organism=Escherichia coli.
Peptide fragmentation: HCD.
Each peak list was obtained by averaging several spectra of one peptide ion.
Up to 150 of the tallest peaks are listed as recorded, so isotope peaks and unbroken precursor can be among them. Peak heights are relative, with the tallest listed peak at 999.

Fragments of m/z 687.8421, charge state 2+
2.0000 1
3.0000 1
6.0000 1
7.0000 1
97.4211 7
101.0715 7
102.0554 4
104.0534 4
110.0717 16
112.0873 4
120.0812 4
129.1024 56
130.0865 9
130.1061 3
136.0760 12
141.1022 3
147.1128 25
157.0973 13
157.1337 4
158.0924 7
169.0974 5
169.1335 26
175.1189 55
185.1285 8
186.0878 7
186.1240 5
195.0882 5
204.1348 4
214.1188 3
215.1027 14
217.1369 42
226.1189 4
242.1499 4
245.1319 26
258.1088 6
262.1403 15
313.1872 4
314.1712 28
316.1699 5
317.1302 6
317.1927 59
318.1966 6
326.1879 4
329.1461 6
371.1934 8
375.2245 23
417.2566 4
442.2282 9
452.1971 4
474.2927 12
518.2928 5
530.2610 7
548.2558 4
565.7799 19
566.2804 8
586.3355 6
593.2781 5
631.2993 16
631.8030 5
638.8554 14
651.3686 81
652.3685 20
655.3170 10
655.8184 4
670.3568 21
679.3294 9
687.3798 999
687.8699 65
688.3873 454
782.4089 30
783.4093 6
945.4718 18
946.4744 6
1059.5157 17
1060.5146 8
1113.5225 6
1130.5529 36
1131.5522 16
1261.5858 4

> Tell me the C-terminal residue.
Arginine [R].

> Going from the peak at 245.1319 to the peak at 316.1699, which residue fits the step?
A difference of 71.0380 is observed; it matches alanine (A), residue mass 71.0371.

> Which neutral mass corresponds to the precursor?
A neutral mass of 1373.670 Da follows from (m/z − 1.00728) × 2.

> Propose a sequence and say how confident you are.
1) IMANYMPHNKR: 99%

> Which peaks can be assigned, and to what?
175.12: y_1, 417.26: y_3, 651.37: y_5, 326.19: y_5^2, 782.41: y_6, 945.47: y_7, 1059.52: y_8, 530.26: y_8^2, 1130.55: y_9, 565.78: y_9^2, 1261.59: y_10, 631.30: y_10^2, 245.13: b_2, 316.17: b_3, 593.28: b_5, 158.09: y_1-17, 1113.52: y_9-17, 217.14: a_2, 679.33: precursor-17^2, 186.09: internal AN, 317.13: internal MAN, 104.05: imm M, 110.07: imm H, 112.09: imm R-17, 136.08: imm Y, 566.28: y_9^2+i, 631.80: y_10^2+i, 652.37: y_5+i, 783.41: y_6+i, 946.47: y_7+i, 1060.51: y_8+i, 1131.55: y_9+i